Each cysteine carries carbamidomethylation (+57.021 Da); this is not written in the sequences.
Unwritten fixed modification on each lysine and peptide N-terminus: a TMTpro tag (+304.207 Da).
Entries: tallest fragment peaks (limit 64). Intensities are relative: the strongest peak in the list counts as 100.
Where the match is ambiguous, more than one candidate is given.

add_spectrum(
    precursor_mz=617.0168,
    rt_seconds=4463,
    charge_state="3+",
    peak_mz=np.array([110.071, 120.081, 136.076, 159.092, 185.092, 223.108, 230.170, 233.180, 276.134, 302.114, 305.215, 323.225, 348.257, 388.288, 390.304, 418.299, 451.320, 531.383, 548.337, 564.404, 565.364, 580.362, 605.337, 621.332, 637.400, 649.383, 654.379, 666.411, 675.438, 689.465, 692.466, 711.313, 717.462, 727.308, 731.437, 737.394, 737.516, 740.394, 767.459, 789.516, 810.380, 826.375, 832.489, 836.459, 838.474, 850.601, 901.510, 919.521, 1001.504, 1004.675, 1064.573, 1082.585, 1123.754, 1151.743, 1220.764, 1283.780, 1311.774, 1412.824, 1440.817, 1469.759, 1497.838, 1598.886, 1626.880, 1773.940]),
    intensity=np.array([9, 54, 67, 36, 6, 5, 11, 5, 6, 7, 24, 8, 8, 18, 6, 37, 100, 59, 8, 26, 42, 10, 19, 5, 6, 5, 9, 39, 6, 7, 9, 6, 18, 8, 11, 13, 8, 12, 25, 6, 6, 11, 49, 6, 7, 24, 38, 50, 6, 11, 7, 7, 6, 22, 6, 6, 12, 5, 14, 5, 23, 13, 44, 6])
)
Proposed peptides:
  IIWDSYTTNK, probability 99%
Formula: C73[13C]14H135N15[15N]4O24
Theoretical neutral mass: 1848.0278 Da
Precursor error: +0.4 ppm
Share of listed intensity explained: 55%
Bonds covered: 9 of 9
Specificity: one end was not made by the enzyme
Residues whose order the peaks leave open: none
Fragment ions:
y1	451.320
y2	565.364
y3	666.411
y4	767.459
b1	418.299
b2	531.383
b3	717.462
b4	832.489
b5	919.521
b6	1082.585
y2-NH3	548.337
y3-NH3	649.383
b5-H2O	901.510
b6-H2O	1064.573
a1	390.304
a3	689.465
internal WD	302.114
Y immonium	136.076
W immonium	159.092
whole tag	305.215

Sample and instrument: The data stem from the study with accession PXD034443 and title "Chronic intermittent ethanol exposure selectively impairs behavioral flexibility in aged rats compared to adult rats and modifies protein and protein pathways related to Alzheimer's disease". Sampled organism(s): Rattus norvegicus. Conditions of this sample: material: hippocampus; time: aged (70 weeks old at start); tmt mix: ethanol gavage and water gavage rats; fraction: 14. Proteins were cut into peptides with trypsin. Analysis was carried out on Q Exactive HF.